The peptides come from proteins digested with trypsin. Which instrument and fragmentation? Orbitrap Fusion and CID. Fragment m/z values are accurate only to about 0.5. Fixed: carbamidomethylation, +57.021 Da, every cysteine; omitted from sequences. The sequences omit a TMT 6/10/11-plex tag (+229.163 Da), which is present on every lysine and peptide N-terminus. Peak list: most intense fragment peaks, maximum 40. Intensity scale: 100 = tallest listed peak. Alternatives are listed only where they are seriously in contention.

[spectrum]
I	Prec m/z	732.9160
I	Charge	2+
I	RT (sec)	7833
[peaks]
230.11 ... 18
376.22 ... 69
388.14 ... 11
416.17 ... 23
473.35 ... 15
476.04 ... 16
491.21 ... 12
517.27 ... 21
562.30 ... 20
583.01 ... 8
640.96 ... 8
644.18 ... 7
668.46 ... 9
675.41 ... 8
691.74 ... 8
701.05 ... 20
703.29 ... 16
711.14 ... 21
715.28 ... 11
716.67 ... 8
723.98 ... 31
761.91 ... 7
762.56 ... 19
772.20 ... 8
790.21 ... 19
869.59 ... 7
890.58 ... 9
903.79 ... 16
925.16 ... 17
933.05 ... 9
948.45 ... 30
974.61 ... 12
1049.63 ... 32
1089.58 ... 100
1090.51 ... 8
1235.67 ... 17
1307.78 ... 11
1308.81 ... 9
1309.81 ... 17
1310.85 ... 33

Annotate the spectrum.
376.22 -> y1, 491.21 -> y2, 562.30 -> y3, 762.56 -> y5, 948.45 -> y6, 1049.63 -> y7, 416.17 -> b1, 517.27 -> b2, 703.29 -> b3, 790.21 -> b4, 974.61 -> b6, 1089.58 -> b7, 473.35 -> y2-H2O, 388.14 -> a1, 723.98 -> parent-H2O 2+, 1090.51 -> b7 isotope

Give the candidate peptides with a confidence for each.
WTWSIADK
Conf.: confident, 99%
Could also be: none